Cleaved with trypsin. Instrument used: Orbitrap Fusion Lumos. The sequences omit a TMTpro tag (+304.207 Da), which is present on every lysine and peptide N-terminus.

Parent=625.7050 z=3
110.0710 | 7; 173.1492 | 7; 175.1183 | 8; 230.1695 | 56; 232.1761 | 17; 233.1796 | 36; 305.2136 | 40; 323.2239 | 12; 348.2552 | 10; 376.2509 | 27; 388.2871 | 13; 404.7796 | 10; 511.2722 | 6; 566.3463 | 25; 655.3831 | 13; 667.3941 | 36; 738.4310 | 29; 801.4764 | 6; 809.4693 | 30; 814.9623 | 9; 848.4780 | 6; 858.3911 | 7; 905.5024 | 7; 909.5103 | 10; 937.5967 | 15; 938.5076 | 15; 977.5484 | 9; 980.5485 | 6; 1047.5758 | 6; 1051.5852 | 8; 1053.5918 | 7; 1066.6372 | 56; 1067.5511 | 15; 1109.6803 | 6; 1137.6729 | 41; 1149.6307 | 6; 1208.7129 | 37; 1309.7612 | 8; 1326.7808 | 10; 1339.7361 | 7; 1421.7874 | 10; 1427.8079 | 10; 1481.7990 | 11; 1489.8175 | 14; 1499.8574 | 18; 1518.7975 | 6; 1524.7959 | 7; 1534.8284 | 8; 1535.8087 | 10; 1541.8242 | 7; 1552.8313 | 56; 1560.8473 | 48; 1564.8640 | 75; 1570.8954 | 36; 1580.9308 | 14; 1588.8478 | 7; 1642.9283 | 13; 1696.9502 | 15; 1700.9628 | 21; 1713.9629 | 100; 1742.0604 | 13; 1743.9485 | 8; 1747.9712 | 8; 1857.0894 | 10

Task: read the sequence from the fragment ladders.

Precursor: m/z 625.7050; charge: 3+; neutral mass: 1874.093 Da.

y series, C-terminal residue first, counted from water plus a proton (19.018):
y2 566.3463: +547.3285 = a gap that could be D + K(+304.21)
y3 667.3941: +101.0478 = T
y4 738.4310: +71.0369 = A
y5 809.4693: +71.0383 = A
y6 938.5076: +129.0383 = E
y7 1067.5511: +129.0435 = E
y8 1499.8574: +432.3063 = K(+304.21)
The last y ion falls 375.24 short of MH+, which corresponds to A with the terminal +304.21

From a start of one proton (1.007), the b ions read from the N-terminal end:
b1 376.2509: +375.2436 = A with the terminal +304.21
b3 937.5967: +561.3458 = a gap that could be E + K(+304.21)
b4 1066.6372: +129.0405 = E
b5 1137.6729: +71.0357 = A
b6 1208.7129: +71.0400 = A
b7 1309.7612: +101.0483 = T
b8 1742.0604: +432.2992 = K(+304.21)
End of the b ladder to MH+ - H2O: 115.03 = D

Result: AKEEAATKD, 1874.093 Da (calculated).

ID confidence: 99%
Marked peaks:
  305.2136 whole tag
  348.2552 a1
  376.2509 b1
  404.7796 b2++
  566.3463 y2
  655.3831 b7++
  667.3941 y3
  738.4310 y4
  809.4693 y5
  937.5967 b3
  938.5076 y6
  1066.6372 b4
  1067.5511 y7
  1109.6803 a5
  1137.6729 b5
  1208.7129 b6
  1309.7612 b7
  1499.8574 y8
  1742.0604 b8